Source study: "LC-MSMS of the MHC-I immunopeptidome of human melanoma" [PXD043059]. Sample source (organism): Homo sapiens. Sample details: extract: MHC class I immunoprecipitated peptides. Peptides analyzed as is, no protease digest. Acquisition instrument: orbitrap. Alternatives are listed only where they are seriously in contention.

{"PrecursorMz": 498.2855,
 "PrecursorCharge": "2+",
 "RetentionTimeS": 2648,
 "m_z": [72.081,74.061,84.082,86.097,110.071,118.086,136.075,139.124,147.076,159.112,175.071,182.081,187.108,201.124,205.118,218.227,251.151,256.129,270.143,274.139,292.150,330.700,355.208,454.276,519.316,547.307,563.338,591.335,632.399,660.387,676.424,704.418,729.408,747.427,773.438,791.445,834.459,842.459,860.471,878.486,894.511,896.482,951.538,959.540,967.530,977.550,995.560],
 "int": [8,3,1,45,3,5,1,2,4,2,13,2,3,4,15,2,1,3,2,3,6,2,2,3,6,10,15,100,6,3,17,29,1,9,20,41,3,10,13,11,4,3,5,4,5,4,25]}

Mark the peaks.
b5 591.34
imm L/I 86.10
b7 791.45
b6 704.42
precursor 995.56
b7-18 773.44
a6 676.42
a5 563.34
y2 205.12
b8-18 860.47
int SS 175.07
b8 878.49
imm V 72.08
y3 292.15
y1 118.09
int SS-28 147.08
int IS 201.12
y8 894.51
y2-18 187.11
a1 74.06
b4 454.28
y3-18 274.14
imm H 110.07
b3 355.21
int HI 251.15

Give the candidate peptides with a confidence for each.
TPRVHISSV
Estimated confidence: near certain
Also possible: none